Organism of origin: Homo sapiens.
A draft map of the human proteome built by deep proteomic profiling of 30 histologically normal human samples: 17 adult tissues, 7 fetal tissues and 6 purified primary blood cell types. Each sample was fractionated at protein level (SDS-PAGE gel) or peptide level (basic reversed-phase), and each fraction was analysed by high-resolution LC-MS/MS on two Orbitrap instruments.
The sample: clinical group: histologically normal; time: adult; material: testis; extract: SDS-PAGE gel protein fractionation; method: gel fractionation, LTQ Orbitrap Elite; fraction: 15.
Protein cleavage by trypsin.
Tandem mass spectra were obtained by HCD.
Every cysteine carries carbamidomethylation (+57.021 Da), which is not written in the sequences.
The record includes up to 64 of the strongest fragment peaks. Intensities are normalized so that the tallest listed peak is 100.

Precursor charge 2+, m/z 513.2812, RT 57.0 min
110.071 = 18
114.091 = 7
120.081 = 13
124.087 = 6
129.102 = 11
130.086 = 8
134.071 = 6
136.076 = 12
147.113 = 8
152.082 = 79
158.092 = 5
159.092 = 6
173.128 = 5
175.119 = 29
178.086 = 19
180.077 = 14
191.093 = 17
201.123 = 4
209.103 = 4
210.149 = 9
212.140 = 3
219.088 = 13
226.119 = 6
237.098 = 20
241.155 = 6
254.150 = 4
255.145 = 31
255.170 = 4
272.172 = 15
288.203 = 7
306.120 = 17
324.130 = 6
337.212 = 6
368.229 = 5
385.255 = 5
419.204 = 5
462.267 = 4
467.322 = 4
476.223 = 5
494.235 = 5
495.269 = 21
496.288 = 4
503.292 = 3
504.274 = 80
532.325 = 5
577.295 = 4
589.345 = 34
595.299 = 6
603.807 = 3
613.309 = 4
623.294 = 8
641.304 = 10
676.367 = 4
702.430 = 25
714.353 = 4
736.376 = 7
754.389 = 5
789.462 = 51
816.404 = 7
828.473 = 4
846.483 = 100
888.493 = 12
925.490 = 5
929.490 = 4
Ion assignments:
175.119,y1 +R
272.172,y2 +P
385.255,y3 +L
532.325,y4 +F
589.345,y5 +G
702.430,y6 +L
789.462,y7 +S
846.483,y8 +G
180.077,b1 +(+42.01)-H
237.098,b2 +G
324.130,b3 +S
494.235,b5 +LG
641.304,b6 +F
754.389,b7 +L
158.092,y1-NH3
255.145,y2-NH3
368.229,y3-NH3
828.473,y8-H2O
219.088,b2-H2O
306.120,b3-H2O
419.204,b4-H2O
476.223,b5-H2O
623.294,b6-H2O
736.376,b7-H2O
152.082,a1
209.103,a2
613.309,a6
504.274,prec-H2O++
173.128,int SL-CO
201.123,int SL
110.071,imm. H
120.081,imm. F
Possible sequences:
  (+42.01)-HGSLGFLPR	very high, 99%
Modified residues: acetylation on the N-terminus
Elemental formula: C47H72N14O12
Error: +2.4 ppm
Explained intensity: 73%
From protein: Large ribosomal subunit protein uL3 (RPL3, P39023)
Taxon: Homo sapiens
Order not fixed by the main ion series: none